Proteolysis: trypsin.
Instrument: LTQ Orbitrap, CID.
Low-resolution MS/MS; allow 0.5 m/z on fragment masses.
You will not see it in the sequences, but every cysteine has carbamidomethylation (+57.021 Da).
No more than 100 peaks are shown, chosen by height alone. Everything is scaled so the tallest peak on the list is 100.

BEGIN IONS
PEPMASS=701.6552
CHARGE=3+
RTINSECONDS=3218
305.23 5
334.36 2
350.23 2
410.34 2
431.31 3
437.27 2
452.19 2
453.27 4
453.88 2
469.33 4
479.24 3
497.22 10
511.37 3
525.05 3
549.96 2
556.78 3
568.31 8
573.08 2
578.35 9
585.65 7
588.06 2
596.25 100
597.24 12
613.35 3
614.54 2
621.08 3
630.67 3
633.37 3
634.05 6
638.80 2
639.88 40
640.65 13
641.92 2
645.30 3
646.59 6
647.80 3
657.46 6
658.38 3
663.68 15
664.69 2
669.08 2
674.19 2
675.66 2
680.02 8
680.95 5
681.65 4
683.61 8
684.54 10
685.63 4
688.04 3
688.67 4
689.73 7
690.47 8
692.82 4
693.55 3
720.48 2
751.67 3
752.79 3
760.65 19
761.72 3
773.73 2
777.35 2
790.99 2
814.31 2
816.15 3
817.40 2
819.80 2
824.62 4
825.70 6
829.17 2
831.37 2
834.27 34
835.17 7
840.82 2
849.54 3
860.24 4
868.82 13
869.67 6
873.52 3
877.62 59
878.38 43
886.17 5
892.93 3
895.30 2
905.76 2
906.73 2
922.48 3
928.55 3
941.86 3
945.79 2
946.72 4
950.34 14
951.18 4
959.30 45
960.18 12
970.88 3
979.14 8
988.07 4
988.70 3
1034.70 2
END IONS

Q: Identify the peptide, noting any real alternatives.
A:
1. DAYSFDLTREGAEHSYNK | 0.99

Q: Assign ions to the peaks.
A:
b3: 350.23
y4: 511.37
y10^2: 596.25
y16^3: 639.88
b12^2 or y17^3: 663.68
y13^2: 760.65
y14^2: 834.27
y15-H2O^2 or y15-NH3^2: 868.82
y15^2: 877.62
y16-H2O^2 or y16-NH3^2: 950.34
y16^2: 959.30

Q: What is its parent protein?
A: Proline--tRNA ligase (proS, B5ZYN2, Rhizobium leguminosarum), residues 159 to 176.

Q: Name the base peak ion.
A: m/z 596.25 represents y10^2, namely the last 10 residues (REGAEHSYNK), charge 2+.

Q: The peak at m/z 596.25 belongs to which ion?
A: Peak at m/z 596.25, assigned y10^2: the last 10 residues (REGAEHSYNK), charge 2+.